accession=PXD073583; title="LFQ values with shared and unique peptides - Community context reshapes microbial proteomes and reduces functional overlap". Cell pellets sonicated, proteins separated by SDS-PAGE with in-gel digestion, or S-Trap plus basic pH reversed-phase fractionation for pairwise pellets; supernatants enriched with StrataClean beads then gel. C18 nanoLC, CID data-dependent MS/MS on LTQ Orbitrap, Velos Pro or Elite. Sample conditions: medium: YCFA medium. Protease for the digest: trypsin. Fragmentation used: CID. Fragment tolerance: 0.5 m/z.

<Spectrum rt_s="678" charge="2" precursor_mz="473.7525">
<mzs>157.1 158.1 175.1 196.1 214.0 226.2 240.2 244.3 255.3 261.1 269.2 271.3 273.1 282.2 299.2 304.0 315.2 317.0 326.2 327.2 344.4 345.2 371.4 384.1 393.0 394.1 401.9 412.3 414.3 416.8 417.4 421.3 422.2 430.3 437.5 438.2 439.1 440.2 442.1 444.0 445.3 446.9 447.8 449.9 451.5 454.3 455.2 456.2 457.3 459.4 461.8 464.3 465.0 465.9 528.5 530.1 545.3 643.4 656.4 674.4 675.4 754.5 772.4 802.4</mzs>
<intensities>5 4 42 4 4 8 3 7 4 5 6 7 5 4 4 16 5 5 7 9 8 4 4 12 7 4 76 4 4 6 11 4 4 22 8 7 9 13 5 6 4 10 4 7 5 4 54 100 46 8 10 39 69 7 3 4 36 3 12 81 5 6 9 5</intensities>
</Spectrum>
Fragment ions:
157.1	y(1)-H2O
175.1	y(1)
304.0	y(2)
384.1	b(4)-H2O
401.9	y(6)^2+
417.4	y(3)
430.3	y(7)^2+
465.0	parent-H2O^2+
545.3	y(4)
643.4	b(6)
656.4	y(5)-H2O
674.4	y(5)
675.4	y(5) isotope
772.4	b(7)
802.4	y(6)
Potential peptides:
1. SGKEQIER, very high
Chemical formula: C38H67N13O15
Error: +2.6 ppm
Matched intensity: 45%
Cleavages seen: 7 of 7
Source protein: Chaperonin GroEL (groEL, A0A1M5YVS5)
Organism: Butyrivibrio fibrisolvens
Residues whose order the peaks leave open: none